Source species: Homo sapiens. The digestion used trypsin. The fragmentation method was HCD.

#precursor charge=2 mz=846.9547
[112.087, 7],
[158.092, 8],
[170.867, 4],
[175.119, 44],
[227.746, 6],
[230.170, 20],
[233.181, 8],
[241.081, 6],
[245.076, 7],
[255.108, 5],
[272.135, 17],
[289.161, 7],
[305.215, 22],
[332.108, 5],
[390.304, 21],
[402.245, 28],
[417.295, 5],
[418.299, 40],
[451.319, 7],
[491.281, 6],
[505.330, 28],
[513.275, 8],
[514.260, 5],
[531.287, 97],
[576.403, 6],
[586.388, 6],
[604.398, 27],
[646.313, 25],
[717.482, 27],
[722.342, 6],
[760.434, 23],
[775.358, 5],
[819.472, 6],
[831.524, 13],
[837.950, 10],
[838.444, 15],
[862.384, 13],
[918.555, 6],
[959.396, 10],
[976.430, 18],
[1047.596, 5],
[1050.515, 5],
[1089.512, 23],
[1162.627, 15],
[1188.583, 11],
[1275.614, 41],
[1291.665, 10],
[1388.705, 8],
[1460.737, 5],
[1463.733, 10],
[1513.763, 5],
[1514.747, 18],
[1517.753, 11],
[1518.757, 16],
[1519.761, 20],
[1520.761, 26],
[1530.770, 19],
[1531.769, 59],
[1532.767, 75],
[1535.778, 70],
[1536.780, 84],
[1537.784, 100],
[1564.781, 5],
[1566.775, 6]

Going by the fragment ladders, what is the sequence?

The precursor at m/z 846.9547, charge 2+, has a neutral mass of 1691.895 Da.

With water plus a proton (19.018) as the starting point, the y ladder from the C-terminus reads:
y1 175.119: +156.101 = R
y2 289.161: +114.042 = N
y3 402.245: +113.084 = L/I
y4 531.287: +129.042 = E
y5 646.313: +115.026 = D
y6 775.358: +129.045 = E
y7 862.384: +87.026 = S
y8 976.430: +114.046 = N
y9 1089.512: +113.082 = L/I
y10 1188.583: +99.071 = V
y11 1275.614: +87.031 = S
What is left from the last y ion to MH+: 417.29 = L/I with the terminal +304.21

b ions read from the N-terminal end; the starting point is a proton (1.007):
b1 418.299: +417.292 = L/I with the terminal +304.21
b2 505.330: +87.031 = S
b3 604.398: +99.068 = V
b4 717.482: +113.084 = L/I
b5 831.524: +114.042 = N
b6 918.555: +87.031 = S
b7 1047.596: +129.041 = E
b8 1162.627: +115.031 = D
b9 1291.665: +129.038 = E
Last b ion to whole peptide (MH+, less water): 383.23 = a gap that this step does not resolve

Matched peptide: (tmtpro)-LSVLNSEDELNR. Calculated mass: 1691.901 Da. Telling L from I takes more than these masses.

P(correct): 99%
Fragment assignments: immonium R-NH3 at 112.09, y1-NH3 at 158.09, y1 at 175.12, int(ED) at 245.08, y2-NH3 at 272.14, y2 at 289.16, intact tag at 305.22, int(SED) at 332.11, a1 at 390.30, y3 at 402.25, b1 at 418.30, b2 at 505.33, y4-H2O at 513.28, y4-NH3 at 514.26, y4 at 531.29, a3 at 576.40, b3-H2O at 586.39, b3 at 604.40, y5 at 646.31, b4 at 717.48, y6 at 775.36, b5 at 831.52, precursor-H2O++ at 837.95, precursor-NH3++ at 838.44, y7 at 862.38, b6 at 918.56, y8-NH3 at 959.40, y8 at 976.43, b7 at 1047.60, y9 at 1089.51, b8 at 1162.63, y10 at 1188.58, y11 at 1275.61, b9 at 1291.67